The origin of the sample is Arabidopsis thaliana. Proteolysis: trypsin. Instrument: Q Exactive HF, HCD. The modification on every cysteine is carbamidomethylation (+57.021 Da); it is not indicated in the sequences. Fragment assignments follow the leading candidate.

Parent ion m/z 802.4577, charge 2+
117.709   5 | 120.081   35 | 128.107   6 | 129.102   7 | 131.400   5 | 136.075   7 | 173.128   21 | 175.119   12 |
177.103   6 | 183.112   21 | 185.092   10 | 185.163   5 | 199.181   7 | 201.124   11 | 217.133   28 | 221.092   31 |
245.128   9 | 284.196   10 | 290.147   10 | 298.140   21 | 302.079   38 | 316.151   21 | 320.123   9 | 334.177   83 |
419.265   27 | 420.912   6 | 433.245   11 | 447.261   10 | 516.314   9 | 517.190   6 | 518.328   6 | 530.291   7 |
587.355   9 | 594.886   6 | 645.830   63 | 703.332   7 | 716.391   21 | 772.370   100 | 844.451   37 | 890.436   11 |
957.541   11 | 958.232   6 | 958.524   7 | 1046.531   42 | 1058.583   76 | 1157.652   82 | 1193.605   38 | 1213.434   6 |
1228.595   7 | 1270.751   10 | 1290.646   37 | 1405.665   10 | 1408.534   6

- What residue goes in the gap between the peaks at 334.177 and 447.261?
  gap=113.084; residue=leucine or isoleucine (L/I); residue mass=113.084

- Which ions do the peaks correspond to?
  y1 at 175.119, y2 at 290.147, y4 at 516.314, y5 at 587.355, y6 at 716.391, y7 at 844.451, y8 at 957.541, y9 at 1058.583, y10 at 1157.652, y11 at 1270.751, b2 at 221.092, b3 at 334.177, b4 at 447.261, a4 at 419.265, int. GLI at 284.196, Y immonium at 136.075

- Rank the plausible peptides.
  YGLIVTLQEALIDR
ID confidence: confident, 99%